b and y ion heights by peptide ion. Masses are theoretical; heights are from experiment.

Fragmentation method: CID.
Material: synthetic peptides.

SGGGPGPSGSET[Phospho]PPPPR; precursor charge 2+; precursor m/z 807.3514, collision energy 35
{259.104, 1%} b4
{272.172, 3%} y2
{369.224, 7%} y3
{413.178, 3%} b6
{466.277, 7%} y4
{509.224, 1%} y9++
{510.231, 3%} b7
{563.330, 100%} y5
{597.263, 4%} b8
{601.266, 5%} y11++
{629.777, 11%} y12++
{654.284, 2%} b9
{678.303, 33%} y13++
{706.814, 22%} y14++
{735.325, 18%} y15++
{741.316, 4%} b10
{744.344, 13%} y6
{763.835, 6%} y16++
{870.359, 4%} b11
{873.387, 3%} y7
{960.419, 4%} y8
{1017.440, 9%} y9
{1051.373, 4%} b12
{1104.472, 3%} y10
{1148.426, 2%} b13
{1201.525, 8%} y11
{1342.531, 1%} b15
{1355.599, 2%} y13
{1412.621, 2%} y14

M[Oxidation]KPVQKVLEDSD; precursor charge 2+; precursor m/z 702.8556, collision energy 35
{276.138, 31%} b2
{336.104, 3%} y3
{364.710, 1%} b6++
{373.190, 1%} b3
{414.244, 3%} b7++
{465.146, 6%} y4
{467.230, 3%} y8++
{470.786, 7%} b8++
{472.259, 5%} b4
{516.764, 2%} y9++
{535.307, 18%} b9++
{565.290, 8%} y10++
{578.230, 11%} y5
{592.821, 59%} b10++
{600.317, 9%} b5
{629.338, 20%} y11++
{636.337, 21%} b11++
{677.299, 8%} y6
{728.412, 6%} b6
{805.394, 11%} y7
{827.481, 17%} b7
{933.452, 5%} y8
{940.565, 25%} b8
{1032.521, 3%} y9
{1069.607, 8%} b9
{1129.573, 100%} y10
{1184.634, 1%} b10
{1257.668, 3%} y11

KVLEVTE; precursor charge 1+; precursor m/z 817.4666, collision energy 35
{249.108, 1%} y2
{341.255, 5%} b3
{348.177, 3%} y3
{470.297, 18%} b4
{477.219, 2%} y4
{569.366, 100%} b5
{590.303, 10%} y5
{670.413, 50%} b6
{689.372, 3%} y6

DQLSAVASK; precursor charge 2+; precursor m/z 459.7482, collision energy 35
{147.113, 2%} y1
{234.145, 7%} y2
{244.093, 61%} b2
{305.182, 15%} y3
{357.177, 27%} b3
{402.235, 3%} y8++
{404.250, 27%} y4
{444.209, 12%} b4
{475.287, 21%} y5
{515.246, 8%} b5
{562.320, 79%} y6
{614.314, 8%} b6
{675.404, 100%} y7
{685.352, 5%} b7
{772.384, 4%} b8

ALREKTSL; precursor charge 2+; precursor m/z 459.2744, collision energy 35
{185.128, 5%} b2
{219.134, 29%} y2
{299.687, 3%} b5++
{320.182, 18%} y3
{341.230, 24%} b3
{350.211, 39%} b6++
{367.214, 13%} y6++
{393.727, 100%} b7++
{423.756, 16%} y7++
{448.277, 11%} y4
{470.272, 11%} b4
{577.319, 8%} y5
{598.367, 92%} b5
{699.415, 34%} b6
{733.420, 11%} y6
{786.447, 5%} b7

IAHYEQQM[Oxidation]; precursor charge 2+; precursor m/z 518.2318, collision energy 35
{166.053, 23%} y1
{294.112, 19%} y2
{322.187, 12%} b3
{371.680, 10%} b6++
{422.170, 15%} y3
{426.171, 4%} y6++
{435.709, 11%} b7++
{461.690, 2%} y7++
{485.251, 14%} b4
{551.213, 3%} y4
{614.293, 33%} b5
{714.276, 10%} y5
{742.352, 63%} b6
{851.335, 3%} y6
{870.410, 100%} b7
{922.372, 1%} y7